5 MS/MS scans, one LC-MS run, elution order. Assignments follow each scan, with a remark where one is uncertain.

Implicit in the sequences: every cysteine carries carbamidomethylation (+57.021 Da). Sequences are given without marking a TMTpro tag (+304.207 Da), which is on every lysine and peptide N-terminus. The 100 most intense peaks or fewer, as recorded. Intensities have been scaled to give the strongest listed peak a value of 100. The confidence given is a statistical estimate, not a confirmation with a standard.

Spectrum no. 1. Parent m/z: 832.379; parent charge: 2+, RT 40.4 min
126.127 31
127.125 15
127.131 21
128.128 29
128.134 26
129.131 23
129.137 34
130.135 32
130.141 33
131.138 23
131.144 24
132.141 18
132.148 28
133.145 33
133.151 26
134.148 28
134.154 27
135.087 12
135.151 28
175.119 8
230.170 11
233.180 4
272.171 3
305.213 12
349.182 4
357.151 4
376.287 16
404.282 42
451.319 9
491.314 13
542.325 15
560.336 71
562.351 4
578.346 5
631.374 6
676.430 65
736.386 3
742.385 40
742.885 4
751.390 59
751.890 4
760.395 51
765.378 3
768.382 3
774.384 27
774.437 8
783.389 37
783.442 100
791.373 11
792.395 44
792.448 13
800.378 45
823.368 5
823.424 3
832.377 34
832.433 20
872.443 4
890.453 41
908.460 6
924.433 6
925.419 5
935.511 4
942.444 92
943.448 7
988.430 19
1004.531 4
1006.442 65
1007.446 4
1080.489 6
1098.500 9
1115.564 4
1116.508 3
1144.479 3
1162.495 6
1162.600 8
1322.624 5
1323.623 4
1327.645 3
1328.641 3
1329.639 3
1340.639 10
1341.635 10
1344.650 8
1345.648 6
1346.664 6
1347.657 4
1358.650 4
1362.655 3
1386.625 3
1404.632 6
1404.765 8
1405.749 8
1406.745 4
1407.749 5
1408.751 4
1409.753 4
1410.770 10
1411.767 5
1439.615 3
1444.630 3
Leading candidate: VSS[Phospho]PPNAM[Oxidation]MSSR (about even, 55%); else VSS[Phospho]PPNAMM[Oxidation]SSR (about even, 40%)
Same sequence; the site is what is uncertain.
Organism: Homo sapiens
Peak identities, assuming the first: 126.13 tag reporter | 127.13 tag reporter | 127.13 tag reporter | 128.13 tag reporter | 128.13 tag reporter | 129.13 tag reporter | 129.14 tag reporter | 130.14 tag reporter | 130.14 tag reporter | 131.14 tag reporter | 131.14 tag reporter | 132.14 tag reporter | 132.15 tag reporter | 133.15 tag reporter | 133.15 tag reporter | 134.15 tag reporter | 134.15 tag reporter | 135.15 tag reporter | 175.12 y1+ | 305.21 intact tag | 349.18 y3+ | 376.29 a1+ | 404.28 b1+ | 491.31 b2+ | 560.34 b3-H3PO4+ | 783.39 precursor-H3PO4++ | 800.38 precursor-CH4SO++ | 823.37 precursor-H2O++ | 832.38 precursor++ | 942.44 y9-CH4SO+ | 943.45 y9-CH4SO+ 13C | 988.43 y9-H2O+ | 1006.44 y9+ | 1007.45 y9+ 13C | 1162.50 y11-H3PO4+

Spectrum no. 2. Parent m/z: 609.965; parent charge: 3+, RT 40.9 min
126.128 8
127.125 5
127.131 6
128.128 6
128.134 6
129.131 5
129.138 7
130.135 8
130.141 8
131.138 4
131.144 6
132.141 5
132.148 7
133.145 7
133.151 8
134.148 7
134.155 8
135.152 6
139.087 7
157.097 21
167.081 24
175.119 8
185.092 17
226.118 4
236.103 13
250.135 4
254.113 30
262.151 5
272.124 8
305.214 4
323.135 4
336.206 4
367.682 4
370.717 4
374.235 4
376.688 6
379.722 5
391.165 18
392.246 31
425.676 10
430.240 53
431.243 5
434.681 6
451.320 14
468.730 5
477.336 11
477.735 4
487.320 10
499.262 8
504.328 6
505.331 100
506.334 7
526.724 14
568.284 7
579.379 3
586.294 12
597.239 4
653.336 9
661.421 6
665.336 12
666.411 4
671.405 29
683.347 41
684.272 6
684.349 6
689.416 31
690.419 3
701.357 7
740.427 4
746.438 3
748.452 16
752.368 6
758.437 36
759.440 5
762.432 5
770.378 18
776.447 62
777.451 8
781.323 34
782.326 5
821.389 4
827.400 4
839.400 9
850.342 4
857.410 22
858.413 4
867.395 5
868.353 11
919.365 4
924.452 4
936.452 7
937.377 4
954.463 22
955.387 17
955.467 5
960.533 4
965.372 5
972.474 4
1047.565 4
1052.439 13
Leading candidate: SLPSSPSSPSS[Phospho]PASR (almost certain, 99%)
Modifications: phosphorylation on S11; Chemical formula: C67[13C]7H124N19[15N]2O30P; Cleavages seen: 12 of 14; Organism: Homo sapiens
Peak identities: 126.13 tag reporter | 127.13 tag reporter | 127.13 tag reporter | 128.13 tag reporter | 128.13 tag reporter | 129.13 tag reporter | 129.14 tag reporter | 130.14 tag reporter | 130.14 tag reporter | 131.14 tag reporter | 131.14 tag reporter | 132.14 tag reporter | 132.15 tag reporter | 133.15 tag reporter | 133.15 tag reporter | 134.15 tag reporter | 134.16 tag reporter | 135.15 tag reporter | 157.10 int PS-CO | 167.08 int PS-H2O | 175.12 y1+ | 185.09 int PS | 250.14 y5-H3PO4++ | 254.11 int PSS-H2O | 262.15 y2+ | 272.12 int PSS | 305.21 intact tag | 391.17 y7++ | 392.25 b1+ | 425.68 y8-H2O++ | 430.24 y4+ | 431.24 y4+ 13C | 434.68 y8++ | 477.34 a2+ | 477.74 y10-H3PO4++ | 487.32 b2-H2O+ | 499.26 y5-H3PO4+ | 505.33 b2+ | 506.33 b2+ 13C | 526.72 y10++ | 586.29 y6-H3PO4+ | 597.24 y5+ | 661.42 a4+ | 671.41 b4-H2O+ | 683.35 y7-H3PO4+ | 684.27 y6+ | 684.35 y7-H3PO4+ 13C | 689.42 b4+ | 690.42 b4+ 13C | 748.45 a5+ | 758.44 b5-H2O+ | 759.44 b5-H2O+ 13C | 770.38 y8-H3PO4+ | 776.45 b5+ | 777.45 b5+ 13C | 781.32 y7+ | 782.33 y7+ 13C | 850.34 y8-H2O+ | 857.41 y9-H3PO4+ | 858.41 y9-H3PO4+ 13C | 868.35 y8+ | 937.38 y9-H2O+ | 954.46 y10-H3PO4+ | 955.39 y9+ | 955.47 y10-H3PO4+ 13C | 960.53 b7+ | 1047.57 b8+ | 1052.44 y10+

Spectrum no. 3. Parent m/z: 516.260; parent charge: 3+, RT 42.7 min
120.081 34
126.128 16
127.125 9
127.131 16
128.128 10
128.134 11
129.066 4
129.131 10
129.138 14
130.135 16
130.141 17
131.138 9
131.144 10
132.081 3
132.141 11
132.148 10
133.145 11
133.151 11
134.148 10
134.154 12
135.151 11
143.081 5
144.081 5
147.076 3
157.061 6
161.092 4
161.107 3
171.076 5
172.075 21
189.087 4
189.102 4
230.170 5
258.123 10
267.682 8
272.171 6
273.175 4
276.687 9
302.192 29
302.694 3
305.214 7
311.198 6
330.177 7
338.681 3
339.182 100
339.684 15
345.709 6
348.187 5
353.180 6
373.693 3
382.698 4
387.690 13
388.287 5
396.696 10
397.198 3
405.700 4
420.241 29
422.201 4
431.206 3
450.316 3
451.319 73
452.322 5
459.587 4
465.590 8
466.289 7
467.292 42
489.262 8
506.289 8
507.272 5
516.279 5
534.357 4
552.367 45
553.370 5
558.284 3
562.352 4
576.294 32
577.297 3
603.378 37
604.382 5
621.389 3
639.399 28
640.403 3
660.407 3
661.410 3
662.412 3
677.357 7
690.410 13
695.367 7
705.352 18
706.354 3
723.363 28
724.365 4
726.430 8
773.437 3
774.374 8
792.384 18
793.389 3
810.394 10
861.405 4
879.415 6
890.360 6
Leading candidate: DSS[Phospho]FSSTK (highly likely, 95%)
Modifications: phosphorylation on S3; Chemical formula: C51[13C]14H106N11[15N]4O25P; Cleavages seen: 6 of 7; Organism: Homo sapiens
Peak identities: 120.08 Imm-F | 126.13 tag reporter | 127.13 tag reporter | 127.13 tag reporter | 128.13 tag reporter | 128.13 tag reporter | 129.13 tag reporter | 129.14 tag reporter | 130.14 tag reporter | 130.14 tag reporter | 131.14 tag reporter | 131.14 tag reporter | 132.14 tag reporter | 132.15 tag reporter | 133.15 tag reporter | 133.15 tag reporter | 134.15 tag reporter | 134.15 tag reporter | 135.15 tag reporter | 267.68 y2-H2O++ | 276.69 y2++ | 305.21 intact tag | 311.20 y3-H2O++ | 420.24 b1+ | 451.32 y1+ | 452.32 y1+ 13C | 489.26 b2-H2O+ | 507.27 b2+ | 534.36 y2-H2O+ | 552.37 y2+ | 553.37 y2+ 13C | 576.29 b3-H3PO4+ | 577.30 b3-H3PO4+ 13C | 621.39 y3-H2O+ | 639.40 y3+ | 640.40 y3+ 13C | 723.36 b4-H3PO4+ | 724.37 b4-H3PO4+ 13C | 726.43 y4+ | 810.39 b5-H3PO4+ | 890.36 b5-H2O+

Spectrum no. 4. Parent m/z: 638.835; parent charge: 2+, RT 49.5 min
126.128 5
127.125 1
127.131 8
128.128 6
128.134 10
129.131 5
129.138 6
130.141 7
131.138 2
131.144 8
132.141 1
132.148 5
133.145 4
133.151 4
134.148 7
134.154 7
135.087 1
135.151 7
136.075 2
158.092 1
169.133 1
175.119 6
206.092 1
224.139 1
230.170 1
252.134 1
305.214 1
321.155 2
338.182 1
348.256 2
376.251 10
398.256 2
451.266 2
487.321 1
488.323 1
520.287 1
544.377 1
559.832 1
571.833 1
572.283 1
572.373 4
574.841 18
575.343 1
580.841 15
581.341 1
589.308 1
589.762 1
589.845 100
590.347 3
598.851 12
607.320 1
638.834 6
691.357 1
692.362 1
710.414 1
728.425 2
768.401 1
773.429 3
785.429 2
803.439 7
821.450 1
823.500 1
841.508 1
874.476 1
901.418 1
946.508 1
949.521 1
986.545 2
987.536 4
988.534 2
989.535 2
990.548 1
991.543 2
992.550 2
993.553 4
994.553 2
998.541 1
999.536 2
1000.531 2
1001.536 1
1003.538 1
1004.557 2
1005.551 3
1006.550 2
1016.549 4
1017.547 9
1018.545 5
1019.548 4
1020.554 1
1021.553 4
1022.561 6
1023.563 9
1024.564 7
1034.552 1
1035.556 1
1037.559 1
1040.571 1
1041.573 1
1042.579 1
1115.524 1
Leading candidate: APVSS[Phospho]LYR (about even, 55%); else APVS[Phospho]SLYR (about even, 40%)
Same sequence; the site is what is uncertain.
Organism: Homo sapiens
Peak identities, assuming the first: 126.13 tag reporter | 127.13 tag reporter | 127.13 tag reporter | 128.13 tag reporter | 128.13 tag reporter | 129.13 tag reporter | 129.14 tag reporter | 130.14 tag reporter | 131.14 tag reporter | 131.14 tag reporter | 132.14 tag reporter | 132.15 tag reporter | 133.15 tag reporter | 133.15 tag reporter | 134.15 tag reporter | 134.15 tag reporter | 135.15 tag reporter | 136.08 Imm-Y | 158.09 y1-NH3+ | 175.12 y1+ | 305.21 intact tag | 321.16 y2-NH3+ | 338.18 y2+ | 348.26 a1+ | 376.25 b1+ | 451.27 y3+ | 520.29 y4-H3PO4+ | 544.38 a3+ | 572.37 b3+ | 589.85 precursor-H3PO4++ | 590.35 precursor-H3PO4++ 13C | 607.32 y5-H3PO4+ | 638.83 precursor++ | 728.43 b5-H3PO4+ | 803.44 y7-H3PO4+ | 841.51 b6-H3PO4+ | 901.42 y7+

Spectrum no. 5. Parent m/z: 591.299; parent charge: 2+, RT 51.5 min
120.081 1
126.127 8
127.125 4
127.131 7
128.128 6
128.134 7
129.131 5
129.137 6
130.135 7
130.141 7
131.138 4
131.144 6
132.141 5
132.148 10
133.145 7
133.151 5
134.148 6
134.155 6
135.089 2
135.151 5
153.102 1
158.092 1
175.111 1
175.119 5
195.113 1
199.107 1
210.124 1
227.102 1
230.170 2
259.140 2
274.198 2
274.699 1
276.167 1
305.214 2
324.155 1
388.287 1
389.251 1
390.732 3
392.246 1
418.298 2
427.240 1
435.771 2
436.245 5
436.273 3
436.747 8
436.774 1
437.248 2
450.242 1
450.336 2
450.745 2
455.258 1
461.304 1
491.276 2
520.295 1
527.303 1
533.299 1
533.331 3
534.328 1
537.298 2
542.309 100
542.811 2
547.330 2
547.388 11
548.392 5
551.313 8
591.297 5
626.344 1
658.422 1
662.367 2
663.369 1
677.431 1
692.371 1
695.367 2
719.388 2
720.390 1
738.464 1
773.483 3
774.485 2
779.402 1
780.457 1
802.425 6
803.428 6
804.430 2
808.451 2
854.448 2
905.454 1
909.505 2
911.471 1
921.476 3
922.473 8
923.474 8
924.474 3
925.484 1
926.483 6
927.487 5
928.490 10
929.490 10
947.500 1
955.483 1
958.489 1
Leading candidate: S[Phospho]SFSITR (about even, 50%); else SSFS[Phospho]ITR (less likely, 25%); else SS[Phospho]FSITR (less likely, 15%)
Same sequence; the site is what is uncertain.
Organism: Homo sapiens
Peak identities, assuming the first: 120.08 Imm-F | 126.13 tag reporter | 127.13 tag reporter | 127.13 tag reporter | 128.13 tag reporter | 128.13 tag reporter | 129.13 tag reporter | 129.14 tag reporter | 130.14 tag reporter | 130.14 tag reporter | 131.14 tag reporter | 131.14 tag reporter | 132.14 tag reporter | 132.15 tag reporter | 133.15 tag reporter | 133.15 tag reporter | 134.15 tag reporter | 134.16 tag reporter | 135.15 tag reporter | 158.09 y1-NH3+ | 175.12 y1+ | 259.14 y2-NH3+ | 276.17 y2+ | 305.21 intact tag | 389.25 y3+ | 542.31 precursor-H3PO4++ | 542.81 precursor-H3PO4++ 13C | 591.30 precursor++ | 692.37 y6-H2O+ | 695.37 b4-H3PO4+ | 808.45 b5-H3PO4+ | 909.51 b6-H3PO4+

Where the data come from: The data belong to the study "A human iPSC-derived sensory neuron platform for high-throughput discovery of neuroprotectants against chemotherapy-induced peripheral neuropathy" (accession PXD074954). The sample comes from Homo sapiens. SDS lysis, reduction/alkylation, methanol/chloroform precipitation, Lys-C/trypsin digestion, Fe-NTA phosphopeptide enrichment, TMTpro 18plex labelling, high-pH reversed-phase fractionation into 24 fractions, LC-MS/MS on Orbitrap Ascend. Conditions of this sample: run type: fraction series; extract: Fe-NTA phosphopeptide enrichment; fraction: 6. The sample was digested using trypsin. Tandem mass spectra were obtained on Orbitrap Ascend by means of HCD fragmentation.